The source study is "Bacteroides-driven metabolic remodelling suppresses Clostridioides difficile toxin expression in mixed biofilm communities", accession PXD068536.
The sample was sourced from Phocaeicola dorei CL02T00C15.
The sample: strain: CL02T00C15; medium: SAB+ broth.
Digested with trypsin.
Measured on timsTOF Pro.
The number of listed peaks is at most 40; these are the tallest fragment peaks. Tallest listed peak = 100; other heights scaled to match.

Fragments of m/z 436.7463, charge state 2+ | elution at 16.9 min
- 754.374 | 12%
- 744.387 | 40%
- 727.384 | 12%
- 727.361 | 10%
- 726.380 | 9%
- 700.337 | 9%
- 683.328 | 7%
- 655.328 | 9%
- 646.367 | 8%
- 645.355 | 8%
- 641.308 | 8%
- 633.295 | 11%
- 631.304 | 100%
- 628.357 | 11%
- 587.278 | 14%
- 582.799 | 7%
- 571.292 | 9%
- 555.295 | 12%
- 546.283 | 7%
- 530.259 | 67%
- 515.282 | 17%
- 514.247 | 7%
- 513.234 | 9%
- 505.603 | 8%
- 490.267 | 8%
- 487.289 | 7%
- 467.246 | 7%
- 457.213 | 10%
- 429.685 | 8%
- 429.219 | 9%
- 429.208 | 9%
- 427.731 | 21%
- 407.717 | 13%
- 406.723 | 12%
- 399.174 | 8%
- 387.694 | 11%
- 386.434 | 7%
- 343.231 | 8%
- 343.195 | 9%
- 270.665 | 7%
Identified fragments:
530.259	y4
631.304	y5 +T
744.387	y6 +L
343.231	b3 +KLT
513.234	y4-NH3
726.380	y6-H2O
727.361	y6-NH3
Assignment: KLTPEER
Certainty: strong
PTMs: none | Molecular formula: C37H65N11O13 | Theoretical neutral mass: 871.4763 Da | Error: +2.0 ppm | Share of listed intensity explained: 43% | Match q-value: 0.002 | Observed mass: 871.478 Da | Order not shown by the fragments: P4-R7